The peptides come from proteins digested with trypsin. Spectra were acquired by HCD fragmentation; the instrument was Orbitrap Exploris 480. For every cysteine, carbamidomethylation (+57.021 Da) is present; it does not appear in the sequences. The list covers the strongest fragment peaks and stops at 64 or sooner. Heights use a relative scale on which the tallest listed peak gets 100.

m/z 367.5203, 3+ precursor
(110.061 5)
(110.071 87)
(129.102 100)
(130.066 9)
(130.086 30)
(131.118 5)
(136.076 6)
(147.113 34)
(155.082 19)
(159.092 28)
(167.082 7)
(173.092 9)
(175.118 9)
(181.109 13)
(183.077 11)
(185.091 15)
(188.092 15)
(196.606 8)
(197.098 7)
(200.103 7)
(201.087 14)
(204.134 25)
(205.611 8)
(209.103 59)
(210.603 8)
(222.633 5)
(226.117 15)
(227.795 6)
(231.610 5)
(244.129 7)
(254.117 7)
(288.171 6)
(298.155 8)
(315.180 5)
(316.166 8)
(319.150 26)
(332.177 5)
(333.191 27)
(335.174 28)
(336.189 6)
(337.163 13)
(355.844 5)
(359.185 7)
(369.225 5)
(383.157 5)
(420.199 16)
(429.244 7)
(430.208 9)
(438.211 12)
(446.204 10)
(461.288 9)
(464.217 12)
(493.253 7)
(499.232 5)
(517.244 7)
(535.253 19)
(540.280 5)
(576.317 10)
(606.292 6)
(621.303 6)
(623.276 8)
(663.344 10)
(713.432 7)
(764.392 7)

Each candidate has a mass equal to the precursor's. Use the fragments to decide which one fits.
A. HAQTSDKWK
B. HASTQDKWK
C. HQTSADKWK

HAQTSDKWK, labeled A.

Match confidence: high, 99%
Ion assignments:
129.102 y1-H2O
110.071 imm. H
209.103 b2
147.113 y1
130.086 y1-NH3
159.092 imm. W
333.191 y2
319.150 b3-H2O
420.199 b4-H2O
181.109 a2
337.163 b3
438.211 b4
663.344 y5
576.317 y4
461.288 y3
430.208 internal DKW
298.155 y7³⁺
210.603 b4-H2O²⁺
316.166 y2-NH3
200.103 internal AQ
517.244 internal SDKW
764.392 y6
244.129 internal DK
254.117 b5-H2O²⁺
315.180 y2-H2O
332.177 y5²⁺
222.633 y3-NH3²⁺
Probable co-eluting peptide: EAAEMGK (2+), giving b2 201.087, y2 204.134, y3 335.174, y4 464.217, y5 535.253, y6 606.292